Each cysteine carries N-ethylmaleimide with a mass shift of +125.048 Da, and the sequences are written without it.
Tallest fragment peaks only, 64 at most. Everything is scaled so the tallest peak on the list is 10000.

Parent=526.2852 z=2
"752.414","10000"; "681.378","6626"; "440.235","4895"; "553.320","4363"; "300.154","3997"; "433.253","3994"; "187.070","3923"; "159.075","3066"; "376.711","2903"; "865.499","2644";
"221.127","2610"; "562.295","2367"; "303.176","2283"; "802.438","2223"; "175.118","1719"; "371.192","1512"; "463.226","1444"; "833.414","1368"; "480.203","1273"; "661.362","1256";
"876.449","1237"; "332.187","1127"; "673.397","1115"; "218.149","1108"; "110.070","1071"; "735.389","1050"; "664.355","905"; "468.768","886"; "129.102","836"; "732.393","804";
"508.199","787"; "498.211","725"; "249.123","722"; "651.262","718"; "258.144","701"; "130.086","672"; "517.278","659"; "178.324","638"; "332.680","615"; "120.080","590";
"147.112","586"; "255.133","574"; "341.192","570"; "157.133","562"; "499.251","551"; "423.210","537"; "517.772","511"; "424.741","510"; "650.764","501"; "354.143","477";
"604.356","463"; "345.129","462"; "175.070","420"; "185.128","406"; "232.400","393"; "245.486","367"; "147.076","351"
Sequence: DALAQLHQR
Probability: 0.99
Modified residues: none; Molecular formula: C44H74N16O14; Precursor error: -1.1 ppm; Matched intensity: 68%; Bond coverage: 8 of 8; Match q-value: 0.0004; Stretches of unproven order: none
Fragment annotation: 110.07: immonium H; 157.13: internal AL-CO; 159.08: a(2); 175.12: y(1); 185.13: internal AL; 187.07: b(2); 300.15: b(3); 303.18: y(2); 332.68: y(5)-NH3++; 341.19: y(5)++; 371.19: b(4); 376.71: y(6)++; 423.21: y(3)-NH3; 424.74: y(7)-NH3++; 433.25: y(7)++; 440.24: y(3); 468.77: y(8)++; 499.25: b(5); 517.28: precursor-H2O++; 517.77: precursor-NH3++; 553.32: y(4); 664.36: y(5)-NH3; 681.38: y(5); 735.39: y(6)-NH3; 752.41: y(6); 865.50: y(7)

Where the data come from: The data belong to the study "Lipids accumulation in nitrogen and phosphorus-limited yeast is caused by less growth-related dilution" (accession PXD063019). Organisms in this study: Yarrowia lipolytica and Rhodotorula toruloides. Conditions of this sample: strain: IFO0880; material: cells; method: label-free data-dependent acquisition, Orbitrap Fusion Lumos. Digested with trypsin. The spectra were recorded with HCD fragmentation.